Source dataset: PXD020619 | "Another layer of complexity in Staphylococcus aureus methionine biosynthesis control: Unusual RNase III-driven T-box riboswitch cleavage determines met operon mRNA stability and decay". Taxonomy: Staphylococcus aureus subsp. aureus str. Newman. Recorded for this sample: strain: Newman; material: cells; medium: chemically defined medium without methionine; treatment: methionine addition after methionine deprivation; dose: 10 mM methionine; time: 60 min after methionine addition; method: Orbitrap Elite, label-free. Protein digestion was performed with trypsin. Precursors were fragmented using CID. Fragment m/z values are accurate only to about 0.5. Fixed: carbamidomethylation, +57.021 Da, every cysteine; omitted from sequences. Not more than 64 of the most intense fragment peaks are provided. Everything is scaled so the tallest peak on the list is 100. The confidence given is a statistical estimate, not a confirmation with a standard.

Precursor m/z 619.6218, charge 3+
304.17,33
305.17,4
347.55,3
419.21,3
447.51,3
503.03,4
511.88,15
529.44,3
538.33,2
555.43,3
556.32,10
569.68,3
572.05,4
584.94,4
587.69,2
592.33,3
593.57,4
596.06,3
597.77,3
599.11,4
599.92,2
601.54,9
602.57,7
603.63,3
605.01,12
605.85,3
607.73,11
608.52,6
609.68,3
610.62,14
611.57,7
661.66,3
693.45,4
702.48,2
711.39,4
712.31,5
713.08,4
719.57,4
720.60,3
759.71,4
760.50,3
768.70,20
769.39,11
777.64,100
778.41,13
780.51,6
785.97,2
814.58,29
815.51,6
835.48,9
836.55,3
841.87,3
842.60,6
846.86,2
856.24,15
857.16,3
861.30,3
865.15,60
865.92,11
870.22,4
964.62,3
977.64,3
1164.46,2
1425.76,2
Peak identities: 304.17: y(2) +ER, 419.21: y(3) +D, 556.32: y(4) +H, 693.45: y(5) +H, 780.51: y(6) +S, 511.88: y(8)++ +EL, 605.01: y(10)++ +AD, 712.31: y(12)++ +TN, 785.97: y(13)++ +F, 814.58: y(14)++ +G, 865.15: y(15)++ +T, 835.48: b(8), 964.62: b(9) +E, 777.64: b(14)++, 841.87: b(15)++ +E, 538.33: y(4)-H2O, 856.24: y(15)-H2O++, 702.48: b(7)-H2O, 768.70: b(14)-H2O++, 836.55: b(8) 13C
Best hit: KTGFTNADELSHHDER (high)
Chemical formula: C77H117N25O29
Mass error: -0.7 ppm
Share of listed intensity explained: 62%
Backbone bonds with an ion: 13 of 15